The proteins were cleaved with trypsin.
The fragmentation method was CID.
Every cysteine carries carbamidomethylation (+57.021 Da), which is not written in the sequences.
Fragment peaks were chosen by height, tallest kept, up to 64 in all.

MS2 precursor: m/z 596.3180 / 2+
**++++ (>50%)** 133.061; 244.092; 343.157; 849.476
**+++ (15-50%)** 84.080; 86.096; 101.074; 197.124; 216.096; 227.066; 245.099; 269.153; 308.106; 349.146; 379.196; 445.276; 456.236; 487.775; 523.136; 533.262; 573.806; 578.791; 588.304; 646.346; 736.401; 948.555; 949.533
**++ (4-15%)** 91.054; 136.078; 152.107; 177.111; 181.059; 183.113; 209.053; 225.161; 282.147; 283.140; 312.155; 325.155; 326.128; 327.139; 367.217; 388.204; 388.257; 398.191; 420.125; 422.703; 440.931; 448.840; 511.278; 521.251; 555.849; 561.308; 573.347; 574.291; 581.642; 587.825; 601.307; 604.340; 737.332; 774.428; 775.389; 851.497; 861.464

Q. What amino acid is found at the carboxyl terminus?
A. Lysine, i.e. K.

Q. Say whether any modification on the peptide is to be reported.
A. No, none to report.

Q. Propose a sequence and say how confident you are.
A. DQVLYQGLQK, probability 99%

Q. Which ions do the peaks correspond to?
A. b2 (244.092) | b3 (343.157) | y7 (849.476) | y6 (736.401) | Imm-K-NH3 (84.080) | Imm-L/I (86.096) | y8 (948.555) | a2 (216.096) | b2-NH3 (227.066) | y4 (445.276) | Imm-Y (136.078) | y3 (388.257) | b5-H2O (601.307) | b3-H2O (325.155)